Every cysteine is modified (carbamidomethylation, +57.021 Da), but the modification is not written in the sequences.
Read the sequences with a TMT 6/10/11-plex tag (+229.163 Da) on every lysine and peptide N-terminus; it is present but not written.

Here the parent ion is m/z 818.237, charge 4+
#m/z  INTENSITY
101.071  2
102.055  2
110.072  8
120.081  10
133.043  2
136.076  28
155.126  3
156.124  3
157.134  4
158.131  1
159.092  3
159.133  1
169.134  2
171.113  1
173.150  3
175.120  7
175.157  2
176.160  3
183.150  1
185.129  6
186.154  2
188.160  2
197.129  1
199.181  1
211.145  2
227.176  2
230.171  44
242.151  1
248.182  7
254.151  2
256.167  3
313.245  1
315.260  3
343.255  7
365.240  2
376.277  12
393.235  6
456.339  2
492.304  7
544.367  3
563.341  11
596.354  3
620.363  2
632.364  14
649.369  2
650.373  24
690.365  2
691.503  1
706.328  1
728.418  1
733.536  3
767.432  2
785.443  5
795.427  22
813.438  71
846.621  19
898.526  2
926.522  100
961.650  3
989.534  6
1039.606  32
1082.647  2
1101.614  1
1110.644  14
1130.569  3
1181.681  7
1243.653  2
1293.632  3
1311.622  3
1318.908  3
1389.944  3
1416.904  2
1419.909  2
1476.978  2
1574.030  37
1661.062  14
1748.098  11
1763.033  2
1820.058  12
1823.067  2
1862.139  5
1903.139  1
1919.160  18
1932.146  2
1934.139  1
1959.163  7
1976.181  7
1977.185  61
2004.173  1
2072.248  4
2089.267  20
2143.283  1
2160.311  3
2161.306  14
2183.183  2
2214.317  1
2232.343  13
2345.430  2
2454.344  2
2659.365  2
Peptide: YVASYLLAALGGNSSPSAKDIKK
Estimated confidence: firm, 99%
Modifications: only the fixed ones | Formula: C138[13C]16H253N31[15N]4O41 | Explained intensity: 71% | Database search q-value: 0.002 | From protein: Large ribosomal subunit protein P2 (RPLP2, P05387) | Residues: 3-25 | Species: Homo sapiens | Neutral mass: 3268.919 Da | Residues whose order the peaks leave open: none
Marked peaks: b6 (926.522), b5 (813.438), intact tag (230.171), y8 (1574.030), b7 (1039.606), Imm-Y (136.076), b4 (650.373), b5-H2O (795.427), y14 (2089.267), y3 (846.621), y12 (1919.160), y9 (1661.062), b4-H2O (632.364), b8 (1110.644), y1 (376.277), b3 (563.341), y10 (1748.098), y13 (1976.181), y13-NH3 (1959.163), b2 (492.304), b9 (1181.681), internal LA (185.129), b1 (393.235), a5 (785.443), y11 (1862.139), y14-NH3 (2072.248), internal LA-CO (157.134), y15 (2160.311), y2 (733.536), y4 (961.650), y5 (1318.908), y6 (1389.944), internal LAA (256.167), a8 (1082.647), a6 (898.526), internal LL (227.176), y7 (1476.978), a1 (365.240), internal VA (171.113), internal PSAKD (728.418), internal ALG (242.151), internal LL-CO (199.181), y15-NH3 (2143.283), y16-NH3 (2214.317)

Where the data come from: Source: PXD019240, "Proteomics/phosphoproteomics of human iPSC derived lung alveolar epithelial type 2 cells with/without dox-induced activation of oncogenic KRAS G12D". Sample source (organism): Homo sapiens. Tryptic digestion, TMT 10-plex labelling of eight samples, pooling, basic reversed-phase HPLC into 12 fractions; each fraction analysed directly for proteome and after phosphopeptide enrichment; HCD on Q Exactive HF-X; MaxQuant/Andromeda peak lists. Conditions of this sample: strain: iPSC line with NKX2-1 GFP and SFTPC tdTomato reporters; material: iPSC-derived alveolar epithelial type 2 cells; genotype: doxycycline-inducible KRAS G12D in AAVS1; extract: whole proteome; tmt mix: doxycycline vs vehicle. Proteolysis: trypsin. Note that the instrument was Q Exactive HF-X. Where isotope peaks gave a fragment's charge, it was converted to its singly charged m/z.